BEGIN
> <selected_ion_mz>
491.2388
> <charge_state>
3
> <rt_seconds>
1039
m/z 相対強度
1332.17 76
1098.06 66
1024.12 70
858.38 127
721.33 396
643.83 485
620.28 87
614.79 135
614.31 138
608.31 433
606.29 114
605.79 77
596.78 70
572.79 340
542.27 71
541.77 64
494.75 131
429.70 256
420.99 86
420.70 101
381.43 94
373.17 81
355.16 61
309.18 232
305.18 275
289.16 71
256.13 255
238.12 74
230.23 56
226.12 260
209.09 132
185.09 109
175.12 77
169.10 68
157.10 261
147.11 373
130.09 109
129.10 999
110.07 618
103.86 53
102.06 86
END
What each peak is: 129.10 y1-H2O | 110.07 imm H | 721.33 y7 | 147.11 y1 | 305.18 y3 | 226.12 b2-H2O | 429.70 y8++ | 614.31 b6 | 614.79 y12++ | 858.38 y8 | 606.29 y12-NH3++ | 130.09 y1-NH3 | 420.70 y8-H2O++ | 620.28 y6 | 102.06 imm E | 373.17 b3 | 605.79 y12-H2O++ | 355.16 b3-H2O
Sequence: DKEAAVHTAEDSAK
Match confidence: 99%
Modifications: none
Chemical formula: C60H98N18O25
Intensity explained: 56%
Cleavages seen: 7 of 13
From protein: WD domain, G-beta repeat-containing protein (TGGT1_319570, S7UK59)
Protein positions: 273-286
Species: Toxoplasma gondii
Observed mass: 1470.695 Da
Residues the ladder does not order: D1-K2, A4-V6, A9-D11, S12-A13

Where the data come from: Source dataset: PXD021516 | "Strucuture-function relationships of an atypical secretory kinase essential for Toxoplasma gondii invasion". Sample: Toxoplasma gondii GT1. Toxoplasma gondii tachyzoites with the rhoptry kinase RON13 knocked down were compared with parental parasites. RON4 was immunoprecipitated and analysed by mass spectrometry to study the RON complex. The study aims to show how RON13 affects phosphorylation and invasion. Proteins were proteolysed with trypsin. For these measurements the instrument was Q Exactive Plus.